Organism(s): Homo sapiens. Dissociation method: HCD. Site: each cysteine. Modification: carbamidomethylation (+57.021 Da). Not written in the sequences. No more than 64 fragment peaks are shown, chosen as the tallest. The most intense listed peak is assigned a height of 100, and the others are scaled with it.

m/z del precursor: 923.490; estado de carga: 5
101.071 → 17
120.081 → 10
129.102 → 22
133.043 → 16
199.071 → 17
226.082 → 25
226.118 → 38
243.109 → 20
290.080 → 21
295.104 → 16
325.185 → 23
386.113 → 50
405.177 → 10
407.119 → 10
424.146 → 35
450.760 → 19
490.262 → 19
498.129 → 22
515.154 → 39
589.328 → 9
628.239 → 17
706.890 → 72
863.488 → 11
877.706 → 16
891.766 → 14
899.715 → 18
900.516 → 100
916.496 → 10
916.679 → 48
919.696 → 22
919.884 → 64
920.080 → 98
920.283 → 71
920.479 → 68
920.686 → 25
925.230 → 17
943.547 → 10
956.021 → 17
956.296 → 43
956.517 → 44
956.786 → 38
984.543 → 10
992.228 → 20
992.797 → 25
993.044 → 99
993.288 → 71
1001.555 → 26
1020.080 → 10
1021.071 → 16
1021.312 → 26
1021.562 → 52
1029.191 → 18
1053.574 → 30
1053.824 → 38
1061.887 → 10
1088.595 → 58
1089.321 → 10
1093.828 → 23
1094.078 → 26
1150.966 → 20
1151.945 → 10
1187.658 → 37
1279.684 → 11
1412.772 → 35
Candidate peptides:
  QNCELFEQLGEYKFQNALLVRYTKKVPQVSTPTLVEVSR as its M+1 isotope (confidence 50%)
Observed mass: 4612.414 Da (M+1 peak)
Peak identities: 101.071 -> a1, 120.081 -> imm(F), 133.043 -> imm(C(cam)), 226.082 -> b2-NH3, 243.109 -> b2, 325.185 -> internal-VPQ, 386.113 -> b3-NH3, 405.177 -> internal-FEQ, 450.760 -> y8(2+), 490.262 -> y4, 515.154 -> b4-NH3, 589.328 -> y5, 628.239 -> b5-NH3, 706.890 -> y13(2+), 900.516 -> y8, 919.696 -> precursor-H2O(5+), 919.884 -> precursor-NH3(5+), 920.080 -> precursor-NH3(5+) 13C, 920.283 -> precursor-NH3(5+) 13C2, 920.479 -> precursor-NH3(5+) 13C3, 984.543 -> y9-NH3, 1001.555 -> y9, 1088.595 -> y10, 1150.966 -> y30(3+), 1187.658 -> y11, 1412.772 -> y13